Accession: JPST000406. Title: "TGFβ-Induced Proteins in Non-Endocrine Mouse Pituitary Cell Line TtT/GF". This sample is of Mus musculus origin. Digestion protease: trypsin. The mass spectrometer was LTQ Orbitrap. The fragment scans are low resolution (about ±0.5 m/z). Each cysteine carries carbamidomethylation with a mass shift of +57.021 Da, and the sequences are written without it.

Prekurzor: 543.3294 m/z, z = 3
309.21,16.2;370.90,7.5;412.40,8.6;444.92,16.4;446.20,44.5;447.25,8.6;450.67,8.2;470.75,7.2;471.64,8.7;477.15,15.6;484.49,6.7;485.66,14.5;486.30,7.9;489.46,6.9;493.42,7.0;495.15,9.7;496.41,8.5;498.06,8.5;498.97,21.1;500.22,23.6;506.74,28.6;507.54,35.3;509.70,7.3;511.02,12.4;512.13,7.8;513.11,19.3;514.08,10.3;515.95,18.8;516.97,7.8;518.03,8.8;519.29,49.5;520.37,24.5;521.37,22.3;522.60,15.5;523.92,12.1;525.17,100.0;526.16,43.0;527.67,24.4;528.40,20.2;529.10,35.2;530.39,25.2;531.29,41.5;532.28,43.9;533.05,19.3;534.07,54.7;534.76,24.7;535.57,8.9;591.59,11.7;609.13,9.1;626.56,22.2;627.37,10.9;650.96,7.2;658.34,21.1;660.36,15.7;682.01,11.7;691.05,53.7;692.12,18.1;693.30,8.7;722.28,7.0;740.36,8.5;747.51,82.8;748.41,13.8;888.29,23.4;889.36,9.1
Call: K[Label:13C(6)]LEHLITELVHQR[Label:13C(6)]
Conf.: very high, 99%
Explained intensity: 24%; Bond coverage: 7 of 12; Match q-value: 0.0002; Protein: Cytoplasmic dynein 1 heavy chain 1 (Dync1h1, Q9JHU4); Taxon: Mus musculus; Observed mass: 1626.966 Da
Peaks accounted for: {"y2": 309.21, "b6²⁺": 370.90, "y7²⁺": 444.92, "y3": 446.20, "y3 isotope": 447.25, "b8²⁺": 485.66, "y10²⁺": 626.56, "y5": 658.34, "b11²⁺": 660.36, "y11²⁺": 691.05, "b6": 740.36, "y12²⁺": 747.51}